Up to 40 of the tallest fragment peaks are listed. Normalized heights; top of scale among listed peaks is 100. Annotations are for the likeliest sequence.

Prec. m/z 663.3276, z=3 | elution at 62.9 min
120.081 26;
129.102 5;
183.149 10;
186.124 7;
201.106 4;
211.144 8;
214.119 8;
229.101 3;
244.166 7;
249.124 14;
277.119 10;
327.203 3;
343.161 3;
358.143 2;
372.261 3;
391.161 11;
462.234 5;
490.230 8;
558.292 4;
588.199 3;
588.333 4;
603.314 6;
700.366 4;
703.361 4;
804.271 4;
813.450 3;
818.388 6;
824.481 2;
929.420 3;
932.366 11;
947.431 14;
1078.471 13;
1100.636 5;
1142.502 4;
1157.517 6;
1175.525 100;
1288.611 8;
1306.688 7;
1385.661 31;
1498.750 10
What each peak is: 120.081 is imm F; 129.102 is y1-H2O; 183.149 is int(LP-CO); 186.124 is int(NV-CO); 201.106 is int(PM-CO); 211.144 is int(LP); 214.119 is int(NV); 229.101 is int(PM); 244.166 is y2; 249.124 is a2; 277.119 is b2; 327.203 is int(NVL); 343.161 is int(ENV); 358.143 is int(PME); 372.261 is y3; 391.161 is b3; 462.234 is a4; 490.230 is b4; 588.199 is int(PMEDD); 588.333 is y5; 603.314 is b5; 700.366 is b6; 703.361 is y6; 813.450 is b7; 818.388 is y7; 929.420 is y8-H2O; 947.431 is y8; 1078.471 is y9; 1157.517 is y10-H2O; 1175.525 is y10; 1288.611 is y11; 1385.661 is y12; 1498.750 is y13
Plausible peptides:
#1 FENVLPLPMEDDSEKPK	99%
PTMs: none | Mass error: +0.1 ppm | Bonds covered: 13 of 16 | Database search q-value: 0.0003 | Measured neutral mass: 1986.961 Da | Residues the ladder does not order: F1-E2, S13-E14, P16-K17

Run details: Digestion of the proteins employed trypsin. Instrument: Orbitrap Exploris 480.